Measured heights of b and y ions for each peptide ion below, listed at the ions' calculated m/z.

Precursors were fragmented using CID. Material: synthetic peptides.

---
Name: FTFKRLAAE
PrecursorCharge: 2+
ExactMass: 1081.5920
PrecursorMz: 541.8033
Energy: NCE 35
MZ: [219.098, 249.123, 290.135, 340.698, 344.211, 396.192, 397.240, 403.219, 417.745, 432.758, 468.269, 524.287, 559.320, 680.388, 687.415, 793.472, 834.483, 864.509, 935.531]
ab: [100, 160, 20, 10, 80, 10, 40, 40, 759, 220, 999, 140, 310, 80, 639, 80, 669, 140, 130]
ion: ["y2", "b2", "y3", "b5++", "y6++", "b3", "b6++", "y4", "y7++", "b7++", "y8++", "b4", "y5", "b5", "y6", "b6", "y7", "b7", "y8"]

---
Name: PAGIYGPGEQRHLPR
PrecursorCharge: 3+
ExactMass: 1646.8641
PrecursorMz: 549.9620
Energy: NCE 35
MZ: [169.097, 226.119, 272.172, 339.203, 385.256, 403.741, 468.262, 496.773, 502.266, 522.315, 545.299, 573.810, 655.342, 656.340, 711.884, 713.362, 737.383, 740.394, 775.913, 806.474, 842.404]
ab: [40, 90, 20, 100, 20, 110, 20, 90, 60, 70, 10, 220, 619, 569, 70, 10, 10, 999, 220, 10, 20]
ion: ["b2", "b3", "y2", "b4", "y3", "y6++", "y7++", "y8++", "b5", "y4", "y9++", "y10++", "y11++", "b7", "y12++", "b8", "b14++", "y13++", "y14++", "y6", "b9"]

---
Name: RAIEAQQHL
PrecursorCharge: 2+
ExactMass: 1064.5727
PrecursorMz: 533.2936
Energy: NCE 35
MZ: [269.161, 271.158, 335.188, 341.230, 397.219, 399.217, 467.746, 470.272, 525.278, 541.309, 596.315, 669.368, 725.358, 797.426, 909.479, 934.485]
ab: [280, 10, 40, 40, 30, 20, 999, 190, 130, 80, 110, 280, 20, 949, 20, 20]
ion: ["y2", "b5++", "b6++", "b3", "y3", "b7++", "b8++", "b4", "y4", "b5", "y5", "b6", "y6", "b7", "y8", "b8"]

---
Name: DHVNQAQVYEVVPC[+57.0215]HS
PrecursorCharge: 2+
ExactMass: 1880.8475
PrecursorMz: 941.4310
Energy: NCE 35
MZ: [352.162, 403.139, 466.204, 500.192, 594.263, 599.261, 642.304, 665.300, 698.329, 708.832, 793.359, 815.388, 827.372, 883.918, 888.910, 892.427, 990.435, 1055.490, 1089.503, 1184.533, 1217.562, 1283.601, 1288.599, 1382.670, 1416.658, 1530.701, 1629.769, 1639.753]
ab: [50, 30, 30, 619, 40, 190, 20, 70, 50, 10, 90, 10, 90, 140, 150, 200, 160, 120, 90, 110, 70, 290, 90, 999, 30, 100, 50, 10]
ion: ["b3", "y3", "b4", "y4", "b5", "y5", "b11++", "b6", "y6", "y12++", "b7", "y14++", "y7", "y15++", "b15++", "b8", "y8", "b9", "y9", "b10", "y10", "b11", "y11", "b12", "y12", "y13", "y14", "b14"]

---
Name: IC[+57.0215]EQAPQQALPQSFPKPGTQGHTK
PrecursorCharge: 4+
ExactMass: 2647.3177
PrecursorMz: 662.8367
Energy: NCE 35
MZ: [274.122, 403.165, 503.932, 531.223, 541.626, 570.299, 599.322, 602.260, 607.992, 642.838, 650.678, 671.347, 699.313, 706.868, 749.394, 755.394, 792.408, 811.936, 825.421, 827.372, 847.455, 911.484, 912.459, 1026.467, 1139.551]
ab: [10, 10, 260, 30, 50, 110, 30, 200, 40, 40, 20, 10, 20, 70, 20, 999, 20, 200, 10, 30, 240, 160, 70, 60, 30]
ion: ["b2", "b3", "y14+++", "b4", "y15+++", "y5", "y11++", "b5", "y17+++", "y12++", "y18+++", "y6", "b6", "y13++", "y21+++", "y14++", "y22+++", "y15++", "y8", "b7", "y16++", "y17++", "b16++", "b9", "b10"]

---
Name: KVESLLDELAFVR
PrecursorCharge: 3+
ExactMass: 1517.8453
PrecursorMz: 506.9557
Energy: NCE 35
MZ: [175.119, 211.132, 246.650, 274.187, 303.192, 335.710, 357.213, 367.713, 393.224, 421.256, 425.227, 444.245, 457.745, 481.769, 492.293, 514.287, 538.311, 549.806, 557.329, 581.827, 605.377, 623.340, 646.348, 670.413, 672.874, 695.882, 734.420, 785.440, 849.446, 914.483, 1027.567]
ab: [40, 10, 30, 90, 70, 30, 60, 30, 50, 689, 80, 40, 160, 20, 999, 130, 90, 440, 100, 20, 130, 130, 20, 90, 70, 20, 20, 60, 30, 250, 20]
ion: ["y1", "y3++", "y4++", "y2", "y5++", "b6++", "b3", "y6++", "b7++", "y3", "y7++", "b4", "b8++", "y8++", "y4", "b9++", "y9++", "b10++", "b5", "y10++", "y5", "b11++", "y11++", "b6", "b12++", "y12++", "y6", "b7", "y7", "b8", "b9"]

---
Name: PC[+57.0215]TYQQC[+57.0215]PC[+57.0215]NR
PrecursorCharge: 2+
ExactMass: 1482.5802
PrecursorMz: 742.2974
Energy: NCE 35
MZ: [258.091, 289.162, 359.138, 449.193, 522.202, 546.245, 563.232, 613.756, 650.260, 693.771, 706.276, 778.319, 834.335, 938.349, 962.393, 1125.456, 1195.433, 1226.504, 1309.476, 1386.535]
ab: [67, 50, 83, 33, 100, 999, 33, 117, 100, 216, 682, 183, 383, 200, 383, 316, 33, 366, 133, 33]
ion: ["b2", "y2", "b3", "y3", "b4", "y4", "y8++", "y9++", "b5", "y10++", "y5", "b6", "y6", "b7", "y7", "y8", "b9", "y9", "b10", "y10"]

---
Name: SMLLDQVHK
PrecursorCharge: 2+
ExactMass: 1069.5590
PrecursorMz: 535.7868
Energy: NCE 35
MZ: [219.080, 284.172, 332.164, 370.208, 383.240, 426.751, 445.248, 462.734, 492.271, 511.299, 560.275, 626.326, 688.333, 739.410, 787.402, 852.494, 924.461]
ab: [410, 90, 400, 50, 60, 999, 80, 30, 150, 280, 80, 679, 40, 799, 90, 589, 320]
ion: ["b2", "y2", "b3", "y6++", "y3", "y7++", "b4", "b8++", "y8++", "y4", "b5", "y5", "b6", "y6", "b7", "y7", "b8"]

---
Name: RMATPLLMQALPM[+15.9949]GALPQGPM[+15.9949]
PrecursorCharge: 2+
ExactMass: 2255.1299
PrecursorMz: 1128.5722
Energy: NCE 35
MZ: [320.127, 460.234, 545.239, 658.323, 670.370, 783.455, 786.381, 914.495, 969.012, 997.523, 1030.470, 1042.554, 1046.049, 1113.591, 1143.554, 1214.591, 1226.675, 1342.649, 1470.763, 1473.690, 1586.774, 1598.822, 1711.906, 1796.911, 1937.017, 1994.038]
ab: [10, 30, 519, 70, 30, 70, 20, 110, 40, 50, 809, 90, 20, 80, 40, 30, 999, 50, 40, 40, 10, 90, 599, 30, 40, 20]
ion: ["y3", "b4", "y5", "y6", "b6", "b7", "y8", "b8", "b18++", "b19++", "y10", "b9", "b20++", "b10", "y11", "y12", "b11", "y13", "b13", "y14", "y15", "b15", "b16", "y17", "b18", "b19"]

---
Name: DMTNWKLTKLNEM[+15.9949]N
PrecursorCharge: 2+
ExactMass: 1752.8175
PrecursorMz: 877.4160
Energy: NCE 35
MZ: [280.096, 348.122, 409.139, 445.215, 462.165, 523.182, 553.797, 616.329, 636.266, 646.837, 648.245, 673.350, 703.858, 737.872, 754.382, 764.361, 776.340, 811.389, 819.903, 865.408, 889.424, 978.492, 990.471, 1106.587, 1118.566, 1231.650, 1292.667, 1345.693, 1406.710, 1474.736]
ab: [55, 19, 55, 19, 37, 130, 19, 37, 130, 55, 426, 37, 92, 166, 222, 333, 92, 666, 999, 351, 259, 537, 333, 407, 240, 389, 148, 166, 37, 148]
ion: ["y2", "b3", "y3", "b7++", "b4", "y4", "y9++", "b10++", "y5", "y10++", "b5", "b11++", "y11++", "b12++", "y12++", "y6", "b6", "b13++", "y13++", "y7", "b7", "y8", "b8", "y9", "b9", "b10", "y10", "b11", "y11", "b12"]